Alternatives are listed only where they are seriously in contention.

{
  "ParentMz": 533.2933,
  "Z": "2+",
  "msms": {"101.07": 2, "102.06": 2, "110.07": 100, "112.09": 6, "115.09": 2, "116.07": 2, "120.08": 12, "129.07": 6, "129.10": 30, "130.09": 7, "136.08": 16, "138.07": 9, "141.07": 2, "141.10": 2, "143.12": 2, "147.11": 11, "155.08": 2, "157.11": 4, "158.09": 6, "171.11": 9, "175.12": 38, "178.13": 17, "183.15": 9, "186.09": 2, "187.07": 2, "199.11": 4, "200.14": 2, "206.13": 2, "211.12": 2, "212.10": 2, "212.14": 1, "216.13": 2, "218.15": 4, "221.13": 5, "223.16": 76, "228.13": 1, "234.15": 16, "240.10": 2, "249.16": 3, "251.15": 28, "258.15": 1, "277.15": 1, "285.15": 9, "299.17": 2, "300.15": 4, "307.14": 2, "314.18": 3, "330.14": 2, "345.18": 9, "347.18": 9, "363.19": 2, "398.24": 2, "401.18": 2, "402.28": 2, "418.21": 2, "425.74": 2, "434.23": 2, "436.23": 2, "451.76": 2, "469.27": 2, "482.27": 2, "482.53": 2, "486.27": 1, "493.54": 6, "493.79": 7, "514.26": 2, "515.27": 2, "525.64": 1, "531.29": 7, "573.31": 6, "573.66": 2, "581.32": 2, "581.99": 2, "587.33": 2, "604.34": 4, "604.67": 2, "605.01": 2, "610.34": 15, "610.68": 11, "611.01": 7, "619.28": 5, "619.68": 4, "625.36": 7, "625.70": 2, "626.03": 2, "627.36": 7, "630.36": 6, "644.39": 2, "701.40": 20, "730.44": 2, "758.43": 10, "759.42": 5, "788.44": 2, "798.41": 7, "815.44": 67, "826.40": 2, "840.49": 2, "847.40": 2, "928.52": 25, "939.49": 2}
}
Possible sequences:
1. HINAVLAGDR, very strong
Calculated mass: 1064.5727 Da | Mass error: -0.6 ppm | Matched intensity: 59% | Bonds covered: 7 of 9 | Protein: Fimbrin (fim, Q7RVP7) | Position in protein: 148-157 | Protein's organism: Neurospora crassa | Measured neutral mass: 1064.572 Da | Order not fixed by the main ion series: A7-D9
Ions assigned: {"immonium H": 110.07, "a2": 223.16, "y8": 815.44, "y1": 175.12, "b2": 251.15, "y9": 928.52, "y7": 701.40, "b8-H2O": 758.43, "internal-AV": 171.11, "internal-NAV": 285.15, "b3-H2O": 347.18, "y5": 531.29, "y8-NH3": 798.41, "y6": 630.36, "y1-NH3": 158.09, "internal-AG": 129.07, "immonium R-NH3": 112.09, "y1-H2O": 157.11, "y5-NH3": 514.26, "internal-AV-CO": 143.12, "internal-AG-CO": 101.07, "y3-NH3": 330.14, "y4-NH3": 401.18, "internal-INA": 299.17, "internal-INAV": 398.24, "y4": 418.21, "internal-NA": 186.09, "internal-IN-CO": 200.14, "b4": 436.23, "internal-IN": 228.13}

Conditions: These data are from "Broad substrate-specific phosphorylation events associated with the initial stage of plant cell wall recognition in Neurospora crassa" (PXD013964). Sample organism: Neurospora crassa. The proteins underwent trypsin digestion. Note that the instrument was Q Exactive.